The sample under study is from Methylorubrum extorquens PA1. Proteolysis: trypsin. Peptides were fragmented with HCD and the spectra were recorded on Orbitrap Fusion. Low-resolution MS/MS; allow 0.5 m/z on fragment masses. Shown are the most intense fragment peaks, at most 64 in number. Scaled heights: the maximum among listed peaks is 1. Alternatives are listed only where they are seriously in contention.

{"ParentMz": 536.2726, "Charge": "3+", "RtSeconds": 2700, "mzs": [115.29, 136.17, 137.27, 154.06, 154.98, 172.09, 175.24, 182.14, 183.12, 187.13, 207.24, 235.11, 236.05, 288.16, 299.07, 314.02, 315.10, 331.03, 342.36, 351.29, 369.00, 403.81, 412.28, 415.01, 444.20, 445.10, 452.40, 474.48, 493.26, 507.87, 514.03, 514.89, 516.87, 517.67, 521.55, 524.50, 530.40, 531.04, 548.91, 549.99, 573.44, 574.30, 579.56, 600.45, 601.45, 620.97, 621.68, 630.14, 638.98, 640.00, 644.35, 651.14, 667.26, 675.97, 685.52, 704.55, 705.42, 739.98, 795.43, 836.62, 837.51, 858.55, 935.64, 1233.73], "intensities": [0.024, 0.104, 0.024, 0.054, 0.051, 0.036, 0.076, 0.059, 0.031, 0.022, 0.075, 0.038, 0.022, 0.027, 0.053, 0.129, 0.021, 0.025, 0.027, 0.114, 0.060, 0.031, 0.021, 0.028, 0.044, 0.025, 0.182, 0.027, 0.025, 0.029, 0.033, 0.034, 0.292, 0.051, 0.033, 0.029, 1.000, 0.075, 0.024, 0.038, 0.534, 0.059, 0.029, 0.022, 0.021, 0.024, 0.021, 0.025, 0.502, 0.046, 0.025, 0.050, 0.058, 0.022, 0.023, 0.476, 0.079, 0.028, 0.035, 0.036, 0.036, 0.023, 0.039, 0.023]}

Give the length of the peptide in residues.
Residues: 14.

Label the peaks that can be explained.
175.24,y1
288.16,y2
474.48,y4
351.29,y6++
452.40,y8++
516.87,y9++
573.44,y10++
638.98,y11++
704.55,y12++
739.98,y13++
331.03,b3
182.14,b2-H2O
314.02,b3-NH3
172.09,a2
530.40,prec-H2O+++

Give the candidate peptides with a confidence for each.
1) QAMMLESDRASVLR (firm)

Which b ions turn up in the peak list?
b3.

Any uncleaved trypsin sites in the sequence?
Missed after R9; count 1.

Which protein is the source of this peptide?
Glutathione-dependent formaldehyde dehydrogenase (BK022_12755, A0A1S1P5N7), residues 281 to 294 (shared; other genes: 2).